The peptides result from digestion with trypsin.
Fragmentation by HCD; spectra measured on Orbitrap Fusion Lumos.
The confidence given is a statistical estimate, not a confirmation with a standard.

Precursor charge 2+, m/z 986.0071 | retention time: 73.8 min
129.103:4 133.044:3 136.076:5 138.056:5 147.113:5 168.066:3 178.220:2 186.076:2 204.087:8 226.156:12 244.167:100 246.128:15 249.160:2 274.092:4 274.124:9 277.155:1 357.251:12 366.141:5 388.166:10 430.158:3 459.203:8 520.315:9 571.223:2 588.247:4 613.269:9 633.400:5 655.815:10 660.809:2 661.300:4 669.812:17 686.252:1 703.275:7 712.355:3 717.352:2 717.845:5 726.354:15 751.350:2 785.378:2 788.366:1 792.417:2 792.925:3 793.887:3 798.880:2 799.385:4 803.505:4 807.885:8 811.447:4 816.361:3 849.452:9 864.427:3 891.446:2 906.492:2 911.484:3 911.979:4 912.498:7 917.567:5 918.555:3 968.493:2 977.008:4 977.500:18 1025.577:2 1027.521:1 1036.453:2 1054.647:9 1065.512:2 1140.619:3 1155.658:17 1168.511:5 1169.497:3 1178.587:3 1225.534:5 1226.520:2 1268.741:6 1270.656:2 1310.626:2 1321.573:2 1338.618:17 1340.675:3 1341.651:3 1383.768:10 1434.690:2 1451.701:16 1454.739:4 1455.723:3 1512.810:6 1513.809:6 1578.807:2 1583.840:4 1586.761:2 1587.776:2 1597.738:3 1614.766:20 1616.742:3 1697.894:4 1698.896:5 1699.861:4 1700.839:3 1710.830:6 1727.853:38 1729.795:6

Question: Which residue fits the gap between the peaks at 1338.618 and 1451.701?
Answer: The residue mass of leucine or isoleucine (L/I) is 113.084, which matches the gap of 113.083.

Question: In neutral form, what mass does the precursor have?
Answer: 1970.000 Da, calculated as (m/z − 1.00728) × 2.

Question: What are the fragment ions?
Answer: y1 +K = 147.11; y2 +P = 244.17; y3 +I = 357.25; y4 +Y = 520.32; y5 +I = 633.40; y7 +GI = 803.51; y10 +THN = 1155.66; y11 +I = 1268.74; y12 +D = 1383.77; y13 +E = 1512.81; y14 +A = 1583.84; y15 +N = 1697.89; y15^2 = 849.45; b2 +C[+57.0215]I = 274.12; b3 +N = 388.17; b4 +A = 459.20; b5 +E = 588.25; b6 +D = 703.28; b7 +I = 816.36; b10 +THN = 1168.51; b11 +G = 1225.53; b11^2 = 613.27; b12 +I = 1338.62; b12^2 = 669.81; b13 +I = 1451.70; b13^2 = 726.35; b14 +Y = 1614.77; b14^2 = 807.89; b15 +I = 1727.85; b15^2 = 864.43; y1-H2O = 129.10; y2-H2O = 226.16; b5-NH3 = 571.22; b6-NH3 = 686.25; b9-H2O = 1036.45; b12-H2O^2 = 660.81; b12-NH3^2 = 661.30; b13-H2O^2 = 717.35; b13-NH3^2 = 717.85; b14-NH3 = 1597.74; b14-H2O^2 = 798.88; b15-NH3 = 1710.83; a1 = 133.04; a2 = 246.13; a7 = 788.37; a12 = 1310.63; a14 = 1586.76; a15 = 1699.86; precursor-H2O^2 = 977.01; precursor-NH3^2 = 977.50; internal IY-CO = 249.16; internal IY = 277.16; internal NAED = 430.16; imm. Y = 136.08; y13 M+1 = 1513.81; a14 M+1 = 1587.78; y15 M+1 = 1698.90

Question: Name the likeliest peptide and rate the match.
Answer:
- C[+57.0215]INAEDITHNGIIYIPK, confident, 99%

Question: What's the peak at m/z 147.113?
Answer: m/z 147.113, ion y1, the last residue (K), charge 1+.